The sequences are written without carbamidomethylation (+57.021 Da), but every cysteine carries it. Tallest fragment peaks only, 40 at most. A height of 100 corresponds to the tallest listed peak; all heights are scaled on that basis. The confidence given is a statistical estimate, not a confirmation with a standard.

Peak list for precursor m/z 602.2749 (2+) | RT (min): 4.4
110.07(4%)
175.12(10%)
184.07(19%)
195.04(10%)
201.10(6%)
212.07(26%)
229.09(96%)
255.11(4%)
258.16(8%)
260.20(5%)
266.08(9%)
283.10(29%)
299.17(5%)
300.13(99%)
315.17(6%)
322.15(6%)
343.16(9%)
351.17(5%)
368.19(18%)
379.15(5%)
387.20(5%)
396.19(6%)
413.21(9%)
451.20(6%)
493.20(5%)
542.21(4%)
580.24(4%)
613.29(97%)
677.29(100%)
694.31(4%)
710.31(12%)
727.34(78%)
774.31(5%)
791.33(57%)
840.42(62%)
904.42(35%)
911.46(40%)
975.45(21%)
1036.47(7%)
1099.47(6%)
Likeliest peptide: NNALNPEEM(+15.99)R
Reliability: high
Mods: oxidation on M9; Theoretical neutral mass: 1202.5350 Da; Precursor error: +0.2 ppm; Intensity explained: 86%; Observed mass: 1202.535 Da; Stretches of unproven order: none
Fragment annotation: {"175.12": "y1", "201.10": "a2", "212.07": "b2-NH3", "229.09": "b2", "258.16": "y2-CH4SO", "283.10": "b3-NH3", "299.17": "int NAL", "300.13": "b3", "322.15": "y2", "387.20": "y3-CH4SO", "396.19": "b4-NH3", "413.21": "b4", "451.20": "y3", "580.24": "y4", "613.29": "y5-CH4SO", "677.29": "y5", "727.34": "y6-CH4SO", "774.31": "y6-NH3", "791.33": "y6", "840.42": "y7-CH4SO", "904.42": "y7", "911.46": "y8-CH4SO", "975.45": "y8"}

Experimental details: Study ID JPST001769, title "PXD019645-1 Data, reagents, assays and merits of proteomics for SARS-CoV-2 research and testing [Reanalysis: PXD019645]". The digesting enzyme was trypsin. Instrument | Orbitrap Fusion Lumos.